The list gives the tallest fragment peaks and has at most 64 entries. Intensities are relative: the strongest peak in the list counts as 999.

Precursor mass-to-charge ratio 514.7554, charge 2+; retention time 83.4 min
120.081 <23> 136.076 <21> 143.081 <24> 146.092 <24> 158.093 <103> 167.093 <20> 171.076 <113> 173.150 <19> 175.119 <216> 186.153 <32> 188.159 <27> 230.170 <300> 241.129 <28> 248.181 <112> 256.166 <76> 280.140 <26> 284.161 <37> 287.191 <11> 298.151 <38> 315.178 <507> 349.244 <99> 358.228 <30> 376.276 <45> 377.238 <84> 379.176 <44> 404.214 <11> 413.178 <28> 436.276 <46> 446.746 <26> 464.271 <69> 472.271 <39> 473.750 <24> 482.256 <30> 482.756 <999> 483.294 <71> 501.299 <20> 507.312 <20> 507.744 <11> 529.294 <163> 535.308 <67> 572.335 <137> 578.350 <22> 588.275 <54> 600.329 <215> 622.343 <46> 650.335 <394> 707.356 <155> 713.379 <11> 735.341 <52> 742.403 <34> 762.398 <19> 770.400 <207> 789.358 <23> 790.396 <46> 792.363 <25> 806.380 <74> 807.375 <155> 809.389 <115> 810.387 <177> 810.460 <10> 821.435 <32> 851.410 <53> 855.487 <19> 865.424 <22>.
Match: [+229.1629]-FSADGM[+15.9949]R (95%)
Calculated mass: 1027.4960 Da
Mass error: +0.3 ppm
Intensity explained: 57%
Bond coverage: 6 of 6
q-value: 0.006
Organism: Homo sapiens
Measured neutral mass: 1027.496 Da
Residues the ladder does not order: none
Identified fragments:
482.756: parent-CH4SO^2
315.178: y3-CH4SO
650.335: b4
230.170: whole tag
175.119: y1
707.356: b5
158.093: y1-NH3
349.244: a1
377.238: b1
464.271: b2
535.308: b3
588.275: y6-CH4SO
436.276: a2
790.396: b6-CH4SO
622.343: a4
379.176: y3
120.081: imm. F
507.312: a3

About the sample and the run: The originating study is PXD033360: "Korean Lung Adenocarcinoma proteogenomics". Sample: Homo sapiens. Conditions of this sample: material: lung tissue; clinical group: never-smoker lung adenocarcinoma without EGFR or ALK alteration; extract: tryptic peptides, high-pH reversed-phase fraction, global proteome; fraction: 10. Cleavage enzyme: trypsin. Setup: Q Exactive, HCD.